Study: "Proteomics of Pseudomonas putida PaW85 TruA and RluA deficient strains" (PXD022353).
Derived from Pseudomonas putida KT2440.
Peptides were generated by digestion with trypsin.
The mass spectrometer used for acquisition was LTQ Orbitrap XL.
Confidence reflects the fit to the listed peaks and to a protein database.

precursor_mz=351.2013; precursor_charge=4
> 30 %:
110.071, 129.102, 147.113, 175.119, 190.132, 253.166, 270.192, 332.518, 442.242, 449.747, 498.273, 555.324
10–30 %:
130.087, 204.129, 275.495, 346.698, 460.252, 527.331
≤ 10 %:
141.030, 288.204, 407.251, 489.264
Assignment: LRHPTRSEHLR
Posterior probability: 99%
Molecular formula: C59H100N24O16
Share of listed intensity explained: 63%
Bond coverage: 6 of 10
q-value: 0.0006
Protein match: RNA polymerase sigma factor RpoD (rpoD, P52327)
Protein positions: 599-609
Protein's organism: Pseudomonas putida
Observed mass: 1400.776 Da
Stretches of unproven order: L1-R2, T5-E8
What each peak is: 110.071 is immonium H, 175.119 is y1, 204.129 is b3++, 253.166 is b2-NH3, 270.192 is b2, 288.204 is y2, 332.518 is y8+++, 346.698 is prec-H2O++++, 407.251 is b3, 442.242 is int PTRS, 449.747 is y7++, 489.264 is b8++, 498.273 is y8++